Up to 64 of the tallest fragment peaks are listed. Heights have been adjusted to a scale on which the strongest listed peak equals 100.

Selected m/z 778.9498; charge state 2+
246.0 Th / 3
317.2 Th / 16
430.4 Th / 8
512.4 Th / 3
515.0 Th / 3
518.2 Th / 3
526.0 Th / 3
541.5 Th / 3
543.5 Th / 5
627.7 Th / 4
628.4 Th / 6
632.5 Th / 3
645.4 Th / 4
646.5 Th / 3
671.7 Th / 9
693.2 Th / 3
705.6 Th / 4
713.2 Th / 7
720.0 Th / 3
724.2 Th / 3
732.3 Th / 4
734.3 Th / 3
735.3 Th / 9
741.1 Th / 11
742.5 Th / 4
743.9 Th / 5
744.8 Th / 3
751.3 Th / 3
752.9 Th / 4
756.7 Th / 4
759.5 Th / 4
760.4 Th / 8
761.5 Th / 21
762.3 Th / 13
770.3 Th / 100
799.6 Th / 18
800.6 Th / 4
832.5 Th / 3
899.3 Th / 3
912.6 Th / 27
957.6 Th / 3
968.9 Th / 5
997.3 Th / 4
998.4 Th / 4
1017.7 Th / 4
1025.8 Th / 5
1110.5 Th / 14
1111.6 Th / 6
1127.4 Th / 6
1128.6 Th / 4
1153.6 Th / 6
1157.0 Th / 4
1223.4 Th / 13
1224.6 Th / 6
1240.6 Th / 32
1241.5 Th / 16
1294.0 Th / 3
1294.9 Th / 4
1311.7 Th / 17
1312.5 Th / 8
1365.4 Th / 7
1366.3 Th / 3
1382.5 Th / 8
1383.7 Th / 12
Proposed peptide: QFQQLIQQLLAAR
Certainty: confident, 99%
Molecular formula: C70H117N21O19; Monoisotopic mass: 1555.8835 Da; Intensity explained: 55%; Bond coverage: 8 of 12; Protein: protein-serine/threonine phosphatase (Tb05.30H13.1000, Q57V97); Protein positions: 120-132; Species: Trypanosoma brucei; Order not shown by the fragments: Q1-Q3, A12-R13
Peak assignments: 246.0 is y2, 317.2 is y3, 430.4 is y4, 543.5 is y5, 628.4 is b5-17, 645.4 is b5, 770.3 is prec-18^2, 799.6 is y7, 800.6 is y7 isotope, 912.6 is y8, 1025.8 is y9, 1110.5 is b9-17, 1111.6 is b9-17 isotope, 1153.6 is y10, 1240.6 is b10, 1241.5 is b10 isotope, 1311.7 is b11, 1312.5 is b11 isotope

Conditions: Sampled organism(s): Trypanosoma brucei. Tandem affinity purification of TAP-ERBP1 (IgG sepharose, TEV cleavage, calmodulin column, EGTA elution) from bloodstream-form T. brucei; co-purifying proteins analysed by LC-MS on an LTQ Orbitrap; label-free quantification. Conditions of this sample: material: bloodstream-form cells, affinity-purified protein complexes; extract: tandem affinity purification eluate. Proteolysis was carried out with trypsin. Fragmentation was carried out by CID, with LTQ Orbitrap as the instrument. Fragment masses are of low resolution, good to about 0.5 m/z.